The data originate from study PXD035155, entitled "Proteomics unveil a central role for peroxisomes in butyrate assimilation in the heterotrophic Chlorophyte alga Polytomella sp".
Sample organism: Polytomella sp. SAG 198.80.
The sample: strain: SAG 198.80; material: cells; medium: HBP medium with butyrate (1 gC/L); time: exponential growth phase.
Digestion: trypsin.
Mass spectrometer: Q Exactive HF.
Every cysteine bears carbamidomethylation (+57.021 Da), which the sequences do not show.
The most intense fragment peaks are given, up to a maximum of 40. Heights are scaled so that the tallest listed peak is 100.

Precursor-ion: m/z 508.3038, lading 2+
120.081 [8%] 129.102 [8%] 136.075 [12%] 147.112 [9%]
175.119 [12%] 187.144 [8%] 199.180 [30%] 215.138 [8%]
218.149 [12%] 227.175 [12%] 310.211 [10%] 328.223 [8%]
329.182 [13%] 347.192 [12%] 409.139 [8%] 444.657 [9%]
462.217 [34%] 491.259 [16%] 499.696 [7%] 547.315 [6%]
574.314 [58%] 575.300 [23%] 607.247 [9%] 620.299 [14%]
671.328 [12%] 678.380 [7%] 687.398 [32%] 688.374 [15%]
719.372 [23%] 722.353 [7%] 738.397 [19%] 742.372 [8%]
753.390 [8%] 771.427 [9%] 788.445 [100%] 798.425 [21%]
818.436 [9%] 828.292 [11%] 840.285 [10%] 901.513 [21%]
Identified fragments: 147.112 y1+ +K, 218.149 y2+ +A, 347.192 y3+ +E, 462.217 y4+ +N(deam), 575.300 y5+ +L, 227.175 b2+ +LL, 328.223 b3+ +T, 129.102 y1-H2O+, 329.182 y3-H2O+, 771.427 y7-H2O+, 310.211 b3-H2O+, 199.180 a2+
Peptide matches:
* LLTLLN(deam)EAK (confident)
Modifications: deamidation on N6
Formula: C46H82N10O15
Intensity explained: 28%
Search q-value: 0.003
Stretches of unproven order: none